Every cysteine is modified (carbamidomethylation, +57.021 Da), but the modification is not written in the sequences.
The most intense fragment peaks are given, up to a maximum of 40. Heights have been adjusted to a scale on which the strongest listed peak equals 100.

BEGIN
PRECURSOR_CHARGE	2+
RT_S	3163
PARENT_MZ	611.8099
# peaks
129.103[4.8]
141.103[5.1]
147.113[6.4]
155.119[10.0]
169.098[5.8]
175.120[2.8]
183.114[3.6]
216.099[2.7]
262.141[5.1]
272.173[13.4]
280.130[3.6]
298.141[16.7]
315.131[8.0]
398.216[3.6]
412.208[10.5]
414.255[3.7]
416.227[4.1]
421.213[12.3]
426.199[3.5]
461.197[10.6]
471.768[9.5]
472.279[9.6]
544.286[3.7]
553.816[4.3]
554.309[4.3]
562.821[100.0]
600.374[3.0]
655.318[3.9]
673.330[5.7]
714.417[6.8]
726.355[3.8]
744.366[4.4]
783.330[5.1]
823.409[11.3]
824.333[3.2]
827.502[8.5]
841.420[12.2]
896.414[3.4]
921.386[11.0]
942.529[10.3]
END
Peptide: S(+79.97)IDLNKPIDK
Certainty: 99%
Runners-up: n/a
Formula: C50H88N13O20P; Calculated mass: 1221.6006 Da; Mass error: +3.8 ppm; Cleavages seen: 7 of 9; Protein: Dystrophia myotonica WD repeat-containing protein (DMWD, Q09019); Position in protein: 148-157; Taxon: Homo sapiens; Stretches of unproven order: S1-I2, P7-I8
Labelled peaks: 129.103 [y1-H2O], 147.113 [y1], 183.114 [b2-H3PO4], 262.141 [y2], 298.141 [b3-H3PO4], 414.255 [y7^2], 471.768 [y8^2], 472.279 [y4], 562.821 [prec-H3PO4^2], 600.374 [y5], 714.417 [y6], 827.502 [y7], 942.529 [y8]

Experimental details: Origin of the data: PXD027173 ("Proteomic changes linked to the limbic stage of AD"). Sample species: Homo sapiens. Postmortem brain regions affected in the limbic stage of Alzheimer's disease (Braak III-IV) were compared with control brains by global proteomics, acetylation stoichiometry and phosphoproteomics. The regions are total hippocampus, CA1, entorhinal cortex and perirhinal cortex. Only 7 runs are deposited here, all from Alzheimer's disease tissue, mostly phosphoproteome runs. Cryostat sections lysed in SDS/DTT, alkylated, ethanol precipitated; lysines chemically acetylated with NAS-d3 for global/acetylome, or Fe(III)-IMAC phosphopeptide enrichment; tryptic digestion; nanoLC C18 on Q Exactive HF-X, top20 or top15 DDA. Recorded for this sample: material: brain tissue, perirhinal cortex; clinical group: Alzheimer's disease (Braak stage III-IV); extract: Fe(III)-IMAC phosphopeptide enrichment. Proteolytic enzyme: trypsin. Spectra were acquired by HCD fragmentation.